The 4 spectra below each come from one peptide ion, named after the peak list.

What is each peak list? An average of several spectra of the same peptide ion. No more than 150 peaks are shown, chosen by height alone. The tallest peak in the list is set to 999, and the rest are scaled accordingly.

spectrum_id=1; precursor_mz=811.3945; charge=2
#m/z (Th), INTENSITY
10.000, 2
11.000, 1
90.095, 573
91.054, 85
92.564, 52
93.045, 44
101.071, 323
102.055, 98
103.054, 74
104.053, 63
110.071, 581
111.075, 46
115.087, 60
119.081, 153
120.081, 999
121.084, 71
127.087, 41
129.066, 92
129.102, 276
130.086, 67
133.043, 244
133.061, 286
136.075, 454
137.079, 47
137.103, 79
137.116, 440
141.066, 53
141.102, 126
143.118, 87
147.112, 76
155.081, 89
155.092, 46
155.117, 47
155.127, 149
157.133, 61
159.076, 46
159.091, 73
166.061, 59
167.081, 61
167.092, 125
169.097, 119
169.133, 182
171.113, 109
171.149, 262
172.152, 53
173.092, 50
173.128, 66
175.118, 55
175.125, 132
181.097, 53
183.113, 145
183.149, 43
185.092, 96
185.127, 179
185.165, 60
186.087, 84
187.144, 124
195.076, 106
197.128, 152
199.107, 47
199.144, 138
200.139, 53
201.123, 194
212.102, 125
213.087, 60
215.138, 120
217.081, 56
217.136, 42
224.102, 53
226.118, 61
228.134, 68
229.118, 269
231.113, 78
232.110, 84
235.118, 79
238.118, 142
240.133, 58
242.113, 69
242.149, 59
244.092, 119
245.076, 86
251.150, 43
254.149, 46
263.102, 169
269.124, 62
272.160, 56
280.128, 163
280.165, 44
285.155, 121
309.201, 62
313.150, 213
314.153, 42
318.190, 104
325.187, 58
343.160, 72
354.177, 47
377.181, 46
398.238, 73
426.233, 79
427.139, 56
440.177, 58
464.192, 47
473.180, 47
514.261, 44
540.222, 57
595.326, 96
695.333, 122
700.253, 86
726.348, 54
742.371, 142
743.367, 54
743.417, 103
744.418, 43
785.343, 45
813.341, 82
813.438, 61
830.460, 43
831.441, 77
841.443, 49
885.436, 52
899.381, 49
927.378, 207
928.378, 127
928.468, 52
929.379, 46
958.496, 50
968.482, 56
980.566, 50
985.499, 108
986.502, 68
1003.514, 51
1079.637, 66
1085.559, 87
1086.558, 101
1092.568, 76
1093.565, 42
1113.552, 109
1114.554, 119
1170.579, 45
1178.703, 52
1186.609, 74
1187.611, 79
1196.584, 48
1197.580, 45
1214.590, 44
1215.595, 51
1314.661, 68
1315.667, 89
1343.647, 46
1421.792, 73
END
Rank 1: LDEIDRVSGQTQFN
Chance of being right: 0.90
Not ruled out: none close
Backbone bonds with an ion: 9 of 13 | Protein match: Flagellin (fliC, P04949) | Order not fixed by the main ion series: L1-D2, E3-R6
Matched peaks: 133.061: y1; 280.128: y2; 229.118: b2; 742.371: b6; 841.443: b7; 928.468: b8; 985.499: b9; 1113.552: b10; 1214.590: b11; 263.102: y2-NH3; 1196.584: b11-H2O; 201.123: a2; 813.438: a7; 1085.559: a10; 1186.609: a11; 101.071: immonium Q; 102.055: immonium E; 120.081: immonium F; 121.084: immonium F isotope; 743.367: b6 isotope; 986.502: b9 isotope; 1086.558: a10 isotope; 1114.554: b10 isotope; 1187.611: a11 isotope; 1197.580: b11-H2O isotope; 1215.595: b11 isotope

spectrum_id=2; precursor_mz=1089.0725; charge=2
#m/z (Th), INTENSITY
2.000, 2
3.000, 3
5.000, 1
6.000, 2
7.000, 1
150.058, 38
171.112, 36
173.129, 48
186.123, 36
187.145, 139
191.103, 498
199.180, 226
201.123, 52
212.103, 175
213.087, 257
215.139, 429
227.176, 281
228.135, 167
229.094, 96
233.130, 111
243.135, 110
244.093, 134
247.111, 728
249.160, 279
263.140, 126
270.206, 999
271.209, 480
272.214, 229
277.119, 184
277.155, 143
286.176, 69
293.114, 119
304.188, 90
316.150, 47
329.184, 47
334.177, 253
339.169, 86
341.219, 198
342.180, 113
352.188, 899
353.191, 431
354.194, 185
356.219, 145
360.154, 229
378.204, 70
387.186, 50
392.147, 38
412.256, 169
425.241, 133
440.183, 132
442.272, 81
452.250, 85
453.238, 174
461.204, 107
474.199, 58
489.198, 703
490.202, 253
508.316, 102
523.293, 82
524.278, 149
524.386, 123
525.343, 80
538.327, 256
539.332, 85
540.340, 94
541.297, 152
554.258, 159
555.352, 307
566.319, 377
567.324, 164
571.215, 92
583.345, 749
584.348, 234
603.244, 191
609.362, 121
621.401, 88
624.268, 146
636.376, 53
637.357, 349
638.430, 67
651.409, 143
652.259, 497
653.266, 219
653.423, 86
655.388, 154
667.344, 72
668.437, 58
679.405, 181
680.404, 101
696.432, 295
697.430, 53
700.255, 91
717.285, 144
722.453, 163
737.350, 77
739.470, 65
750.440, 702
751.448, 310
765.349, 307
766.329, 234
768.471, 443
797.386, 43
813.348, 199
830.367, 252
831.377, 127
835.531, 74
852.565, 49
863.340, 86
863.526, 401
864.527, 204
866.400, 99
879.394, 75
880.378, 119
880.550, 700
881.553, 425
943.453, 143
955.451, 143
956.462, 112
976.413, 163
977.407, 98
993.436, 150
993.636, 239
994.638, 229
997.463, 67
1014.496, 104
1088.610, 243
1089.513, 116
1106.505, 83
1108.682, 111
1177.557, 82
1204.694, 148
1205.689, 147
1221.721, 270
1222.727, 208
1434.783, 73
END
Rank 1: LLENILALLN(+0.98)NPDFEYITA
Chance of being right: 0.85
Not ruled out: LLENILALLNN(+0.98)PDFEYITA - 0.15
Backbone bonds with an ion: 10 of 18 | Protein match: Octanoyltransferase (lipB, P60720) | Order not fixed by the main ion series: N4-I5, A7-L8, N10-N11, P12-D13, F14-Y16, T18-A19
Matched peaks under the best match: 191.103: y2; 304.188: y3; 955.451: y8; 227.176: b2; 356.219: b3; 583.345: b5; 696.432: b6; 880.550: b8; 993.636: b9; 1434.783: b13; 286.176: y3-H2O; 452.250: b4-H2O; 453.238: b4-NH3; 566.319: b5-NH3; 679.405: b6-NH3; 750.440: b7-NH3; 863.526: b8-NH3; 1204.694: b11-H2O; 199.180: a2; 555.352: a5; 668.437: a6; 852.565: a8; 341.219: int. NIL; 360.154: int. PDF; 378.204: int. YIT; 392.147: int. DFE; 412.256: int. NILA; 440.183: int. FEY; 474.199: int. NPDF; 489.198: int. PDFE; 652.259: int. PDFEY; 765.349: int. PDFEYI; 490.202: int. PDFE isotope; 567.324: b5-NH3 isotope; 584.348: b5 isotope; 653.266: int. PDFEY isotope; 680.404: b6-NH3 isotope; 697.430: b6 isotope; 751.448: b7-NH3 isotope; 864.527: b8-NH3 isotope; 881.553: b8 isotope; 956.462: y8 isotope; 994.638: b9 isotope; 1205.689: b11-H2O isotope

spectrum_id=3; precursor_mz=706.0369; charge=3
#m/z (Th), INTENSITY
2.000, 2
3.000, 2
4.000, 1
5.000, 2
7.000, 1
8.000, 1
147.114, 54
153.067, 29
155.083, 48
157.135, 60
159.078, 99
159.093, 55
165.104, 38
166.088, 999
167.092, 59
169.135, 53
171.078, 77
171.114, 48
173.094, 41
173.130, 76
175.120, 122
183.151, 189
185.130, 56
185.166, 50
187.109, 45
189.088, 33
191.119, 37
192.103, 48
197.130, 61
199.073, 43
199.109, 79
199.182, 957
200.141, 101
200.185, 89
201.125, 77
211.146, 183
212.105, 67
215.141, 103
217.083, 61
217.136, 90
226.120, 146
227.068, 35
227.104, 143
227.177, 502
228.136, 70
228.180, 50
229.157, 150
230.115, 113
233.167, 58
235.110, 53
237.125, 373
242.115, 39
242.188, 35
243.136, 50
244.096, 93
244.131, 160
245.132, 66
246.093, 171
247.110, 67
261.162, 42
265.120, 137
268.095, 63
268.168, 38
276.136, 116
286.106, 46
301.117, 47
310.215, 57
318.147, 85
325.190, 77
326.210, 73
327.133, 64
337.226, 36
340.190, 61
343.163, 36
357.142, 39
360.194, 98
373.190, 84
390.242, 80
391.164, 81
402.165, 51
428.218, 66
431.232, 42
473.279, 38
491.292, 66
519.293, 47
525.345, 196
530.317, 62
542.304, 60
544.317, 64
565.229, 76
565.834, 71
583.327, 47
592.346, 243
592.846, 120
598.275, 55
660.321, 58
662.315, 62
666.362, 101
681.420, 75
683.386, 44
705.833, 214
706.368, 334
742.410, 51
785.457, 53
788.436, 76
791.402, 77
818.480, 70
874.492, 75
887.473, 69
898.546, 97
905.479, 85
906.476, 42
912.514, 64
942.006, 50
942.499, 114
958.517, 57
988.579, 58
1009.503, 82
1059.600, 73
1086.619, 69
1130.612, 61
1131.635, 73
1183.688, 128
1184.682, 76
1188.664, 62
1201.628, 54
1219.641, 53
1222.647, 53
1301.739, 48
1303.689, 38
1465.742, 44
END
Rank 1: LIYTANDLKVGLFQDTSAF
Chance of being right: 0.99
Not ruled out: none close
Backbone bonds with an ion: 9 of 18 | Order not fixed by the main ion series: A5-D7, L8-V10, F13-S17
Matched peaks: 166.088: y1; 237.125: y2; 227.177: b2; 390.242: b3; 491.292: b4; 791.402: b7; 1131.635: b10; 1188.664: b11; 1301.739: b12; 473.279: b4-H2O; 544.317: b5-H2O; 887.473: b8-NH3; 199.182: a2; 301.117: int. AND; 343.163: int. NDL; 391.164: int. FQD; 402.165: int. TAND; 167.092: y1 isotope; 200.185: a2 isotope; 228.180: b2 isotope

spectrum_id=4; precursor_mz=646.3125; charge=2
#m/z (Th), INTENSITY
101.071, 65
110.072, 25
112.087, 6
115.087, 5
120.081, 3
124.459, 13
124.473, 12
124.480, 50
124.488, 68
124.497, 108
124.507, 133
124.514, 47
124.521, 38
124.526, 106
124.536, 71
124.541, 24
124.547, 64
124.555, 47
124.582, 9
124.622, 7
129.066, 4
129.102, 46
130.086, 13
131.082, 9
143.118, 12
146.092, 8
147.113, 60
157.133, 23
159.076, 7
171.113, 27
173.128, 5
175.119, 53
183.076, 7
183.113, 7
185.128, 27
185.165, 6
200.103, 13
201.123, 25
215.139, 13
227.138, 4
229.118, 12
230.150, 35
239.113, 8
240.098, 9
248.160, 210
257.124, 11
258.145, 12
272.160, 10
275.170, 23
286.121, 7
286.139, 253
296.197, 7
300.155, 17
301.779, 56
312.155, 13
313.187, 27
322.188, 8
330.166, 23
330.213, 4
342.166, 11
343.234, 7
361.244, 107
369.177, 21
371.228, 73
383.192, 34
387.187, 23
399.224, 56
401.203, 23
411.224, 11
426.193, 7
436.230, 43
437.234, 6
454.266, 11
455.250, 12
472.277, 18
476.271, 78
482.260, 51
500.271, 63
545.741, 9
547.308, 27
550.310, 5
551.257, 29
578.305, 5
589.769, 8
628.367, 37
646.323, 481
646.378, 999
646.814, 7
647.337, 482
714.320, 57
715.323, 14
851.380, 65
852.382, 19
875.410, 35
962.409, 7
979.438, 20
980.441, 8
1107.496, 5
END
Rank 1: LAQQHYDNFR
Chance of being right: 0.90
Not ruled out: none close
Backbone bonds with an ion: 9 of 9 | Protein match: Transcription-repair-coupling factor (mfd, P30958) | Order not fixed by the main ion series: none
Matched peaks: 175.119: y1; 322.188: y2; 436.230: y3; 551.257: y4; 714.320: y5; 851.380: y6; 426.193: y6++; 979.438: y7; 1107.496: y8; 589.769: y9++; 185.128: b2; 313.187: b3; 578.305: b5; 962.409: y7-NH3; 545.741: y8-NH3++; 157.133: a2; 550.310: a5; 101.071: immonium Q; 110.072: immonium H; 112.087: immonium R-NH3; 120.081: immonium F; 437.234: y3 isotope; 715.323: y5 isotope; 852.382: y6 isotope; 980.441: y7 isotope

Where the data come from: The biological material was derived from Escherichia coli. The peptide ions were fragmented by HCD.